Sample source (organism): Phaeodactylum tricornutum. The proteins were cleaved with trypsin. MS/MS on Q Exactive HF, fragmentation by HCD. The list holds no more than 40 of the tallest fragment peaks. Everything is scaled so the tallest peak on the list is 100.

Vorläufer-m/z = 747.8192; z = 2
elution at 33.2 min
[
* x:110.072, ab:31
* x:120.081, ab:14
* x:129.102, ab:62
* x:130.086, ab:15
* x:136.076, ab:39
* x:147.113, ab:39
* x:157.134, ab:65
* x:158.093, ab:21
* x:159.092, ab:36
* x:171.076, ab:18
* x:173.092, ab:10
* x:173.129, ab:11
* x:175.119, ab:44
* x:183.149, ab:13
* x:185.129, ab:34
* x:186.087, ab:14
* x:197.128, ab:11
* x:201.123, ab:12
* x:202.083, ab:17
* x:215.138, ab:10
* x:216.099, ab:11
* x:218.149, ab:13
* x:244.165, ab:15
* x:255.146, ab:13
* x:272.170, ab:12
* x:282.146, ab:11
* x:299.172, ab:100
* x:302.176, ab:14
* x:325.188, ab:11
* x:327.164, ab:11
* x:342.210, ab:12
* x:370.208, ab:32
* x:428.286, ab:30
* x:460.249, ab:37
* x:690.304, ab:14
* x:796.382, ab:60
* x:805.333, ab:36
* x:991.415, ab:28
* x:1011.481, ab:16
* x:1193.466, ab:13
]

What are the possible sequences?
  LSTSDWDDDSTPR, confident, 99%

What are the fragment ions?
175.119 [y(1)+ +R]; 272.170 [y(2)+ +P]; 460.249 [y(4)+ +ST]; 991.415 [y(8)+]; 1193.466 [y(10)+ +SD]; 201.123 [b(2)+ +LS]; 690.304 [b(6)+]; 805.333 [b(7)+ +D]; 158.093 [y(1)-NH3+]; 255.146 [y(2)-NH3+]; 173.129 [a(2)+]; 159.092 [imm. W]

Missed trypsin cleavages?
No, none.

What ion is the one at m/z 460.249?
The signal at m/z 460.249 corresponds to y(4)+, namely the last 4 residues (STPR), charge 1+.